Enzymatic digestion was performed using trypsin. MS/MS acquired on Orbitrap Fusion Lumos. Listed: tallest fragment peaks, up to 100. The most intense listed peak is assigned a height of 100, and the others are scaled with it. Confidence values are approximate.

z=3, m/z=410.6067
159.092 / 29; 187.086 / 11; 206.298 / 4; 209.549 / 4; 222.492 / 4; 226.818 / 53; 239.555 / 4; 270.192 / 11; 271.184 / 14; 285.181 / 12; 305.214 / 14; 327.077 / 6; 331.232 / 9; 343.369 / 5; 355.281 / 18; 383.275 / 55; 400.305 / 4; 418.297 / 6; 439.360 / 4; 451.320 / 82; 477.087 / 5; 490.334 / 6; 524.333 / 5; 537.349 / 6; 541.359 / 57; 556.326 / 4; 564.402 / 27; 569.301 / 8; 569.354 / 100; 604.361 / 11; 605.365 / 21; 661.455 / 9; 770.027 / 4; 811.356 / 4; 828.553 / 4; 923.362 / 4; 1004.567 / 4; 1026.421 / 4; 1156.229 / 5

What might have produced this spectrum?
RLLWPIK[+304.2071]
Confidence: 0.99
Other possibilities: none

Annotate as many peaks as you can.
159.092 immonium W | 270.192 b2+ | 285.181 b4++ | 305.214 whole tag | 331.232 y3++ | 355.281 a3+ | 383.275 b3+ | 451.320 y1+ | 537.349 y6++ | 541.359 a4+ | 564.402 y2+ | 569.354 b4+ | 661.455 y3+

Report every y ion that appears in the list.
y1, y2, y3 and y6.

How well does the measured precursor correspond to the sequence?
Compared with the calculated m/z (410.6066), the error amounts to +0.2 ppm.